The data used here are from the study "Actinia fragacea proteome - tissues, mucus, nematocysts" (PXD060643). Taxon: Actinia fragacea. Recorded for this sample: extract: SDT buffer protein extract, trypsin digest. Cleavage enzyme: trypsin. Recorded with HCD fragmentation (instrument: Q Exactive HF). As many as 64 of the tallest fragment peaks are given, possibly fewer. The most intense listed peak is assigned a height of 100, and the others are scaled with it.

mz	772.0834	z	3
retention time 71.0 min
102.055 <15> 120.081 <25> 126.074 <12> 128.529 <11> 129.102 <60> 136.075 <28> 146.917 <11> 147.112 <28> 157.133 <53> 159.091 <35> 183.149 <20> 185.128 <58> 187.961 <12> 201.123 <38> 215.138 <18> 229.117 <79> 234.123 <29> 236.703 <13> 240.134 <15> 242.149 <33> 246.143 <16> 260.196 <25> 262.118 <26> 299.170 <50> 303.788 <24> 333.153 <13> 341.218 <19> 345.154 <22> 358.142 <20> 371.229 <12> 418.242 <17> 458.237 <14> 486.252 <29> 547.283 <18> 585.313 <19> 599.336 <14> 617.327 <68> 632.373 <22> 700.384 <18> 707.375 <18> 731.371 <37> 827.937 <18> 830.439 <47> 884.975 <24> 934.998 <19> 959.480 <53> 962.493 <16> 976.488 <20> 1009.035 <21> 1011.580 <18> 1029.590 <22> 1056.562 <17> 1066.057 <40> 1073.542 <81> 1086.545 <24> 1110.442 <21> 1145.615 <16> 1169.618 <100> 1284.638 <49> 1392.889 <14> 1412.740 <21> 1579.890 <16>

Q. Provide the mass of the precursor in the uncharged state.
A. A neutral mass of 2313.228 Da follows from (m/z − 1.00728) × 3.

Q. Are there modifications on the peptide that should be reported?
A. No reportable modification.

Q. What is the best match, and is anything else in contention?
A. LANFTILEKDPLEVNPMEIK, high

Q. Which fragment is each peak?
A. y1 = 147.112; y2 = 260.196; y5 = 617.327; y6 = 731.371; y7 = 830.439; y8 = 959.480; y10 = 1169.618; y10++ = 585.313; y11 = 1284.638; y12 = 1412.740; y14++ = 827.937; y16++ = 934.998; b2 = 185.128; b3 = 299.170; b5 = 547.283; b10 = 1145.615; y1-H2O = 129.102; y3-H2O = 371.229; a2 = 157.133; internal-EV-CO = 201.123; internal-TI = 215.138; internal-EV = 229.117; internal-NF-CO = 234.123; internal-NF = 262.118; internal-ANF = 333.153; internal-PME = 358.142; internal-LEKD = 486.252; Imm-E = 102.055; Imm-F = 120.081

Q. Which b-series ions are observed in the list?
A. b2, b3, b5 and b10.

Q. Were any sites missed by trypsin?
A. n = 1; after K9.

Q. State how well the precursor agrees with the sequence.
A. Calc. m/z 772.0836, error -0.3 ppm.

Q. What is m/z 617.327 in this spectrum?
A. Peak at m/z 617.327, assigned y5: the last 5 residues (PMEIK), charge 1+.